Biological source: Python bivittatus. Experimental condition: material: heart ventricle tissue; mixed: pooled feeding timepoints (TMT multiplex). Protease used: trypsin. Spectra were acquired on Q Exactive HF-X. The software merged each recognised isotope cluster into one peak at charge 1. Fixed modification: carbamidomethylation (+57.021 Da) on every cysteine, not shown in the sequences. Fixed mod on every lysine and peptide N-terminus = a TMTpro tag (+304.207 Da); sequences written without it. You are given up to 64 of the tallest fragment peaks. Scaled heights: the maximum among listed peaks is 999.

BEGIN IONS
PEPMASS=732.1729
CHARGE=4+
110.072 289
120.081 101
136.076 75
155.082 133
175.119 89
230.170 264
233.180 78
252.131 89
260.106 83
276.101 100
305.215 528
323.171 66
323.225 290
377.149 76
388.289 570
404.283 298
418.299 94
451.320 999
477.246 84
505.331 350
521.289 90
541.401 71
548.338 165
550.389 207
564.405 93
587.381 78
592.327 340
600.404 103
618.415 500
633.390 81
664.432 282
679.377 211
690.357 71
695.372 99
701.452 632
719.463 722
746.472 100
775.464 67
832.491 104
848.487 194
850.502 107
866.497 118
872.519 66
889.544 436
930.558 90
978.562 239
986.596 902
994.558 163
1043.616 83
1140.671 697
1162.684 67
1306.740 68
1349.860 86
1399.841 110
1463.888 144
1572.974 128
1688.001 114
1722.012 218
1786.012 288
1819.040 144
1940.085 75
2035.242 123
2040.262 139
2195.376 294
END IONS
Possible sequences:
1. VTITM(+15.99)QIMDKPGPPQNVK - low
2. VTITMQIM(+15.99)DKPGPPQNVK - low
These differ only in where the modification sits.
Source protein: Myosin-binding protein C, cardiac-type (LOC103059827, A0A9F2QZM3)
Protein positions: 368-385
Observed mass: 2924.662 Da
Interpreted peaks, taking the likeliest candidate: 155.082 -> internal PG | 252.131 -> internal PGP | 276.101 -> internal M(+15.99)Q | 305.215 -> intact tag | 323.171 -> internal PPQ | 377.149 -> internal TM(+15.99)Q | 404.283 -> b1 | 451.320 -> y1 | 477.246 -> internal PGPPQ | 505.331 -> b2 | 548.338 -> internal DK | 550.389 -> y2 | 587.381 -> internal KPG | 600.404 -> b3-H2O | 618.415 -> b3 | 664.432 -> y3 | 679.377 -> internal MDK | 701.452 -> b4-H2O | 719.463 -> b4 | 775.464 -> y4-NH3 | 848.487 -> b5-H2O | 866.497 -> b5 | 872.519 -> y5-NH3 | 889.544 -> y5 | 930.558 -> b6-CH4SO | 986.596 -> y6 | 994.558 -> b6 | 1043.616 -> y7 | 1140.671 -> y8 | 1572.974 -> y9 | 1688.001 -> y10 | 1722.012 -> b10-CH4SO | 1786.012 -> b10 | 1819.040 -> y11 | 1940.085 -> b12